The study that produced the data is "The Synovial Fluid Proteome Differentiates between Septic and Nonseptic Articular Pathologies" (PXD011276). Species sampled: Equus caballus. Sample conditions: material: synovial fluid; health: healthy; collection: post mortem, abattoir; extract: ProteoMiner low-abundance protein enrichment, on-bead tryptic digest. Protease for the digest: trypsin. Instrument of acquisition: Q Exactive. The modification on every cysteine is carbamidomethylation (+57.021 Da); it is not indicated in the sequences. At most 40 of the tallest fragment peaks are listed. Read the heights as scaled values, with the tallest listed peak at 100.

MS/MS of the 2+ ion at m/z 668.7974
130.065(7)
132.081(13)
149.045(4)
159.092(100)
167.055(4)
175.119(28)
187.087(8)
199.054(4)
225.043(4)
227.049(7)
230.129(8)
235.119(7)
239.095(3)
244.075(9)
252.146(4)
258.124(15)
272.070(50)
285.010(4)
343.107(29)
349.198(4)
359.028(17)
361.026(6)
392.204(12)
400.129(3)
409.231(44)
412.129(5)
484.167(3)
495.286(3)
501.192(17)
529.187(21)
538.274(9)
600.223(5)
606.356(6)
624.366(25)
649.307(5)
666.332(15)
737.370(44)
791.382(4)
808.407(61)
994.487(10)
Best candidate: CQ(-nh3)AWAAQEPHR (prob. 75%)
Fragment annotation: {"imm W": 159.092, "y1": 175.119, "int(AW-CO)": 230.129, "int(PH)": 235.119, "a2": 244.075, "int(AW)": 258.124, "b2": 272.070, "b3": 343.107, "y3-NH3": 392.204, "y3": 409.231, "a4": 501.192, "b4": 529.187, "y4": 538.274, "b5": 600.223, "y5-NH3": 649.307, "y5": 666.332, "y6": 737.370, "y7-NH3": 791.382, "y7": 808.407, "y8": 994.487}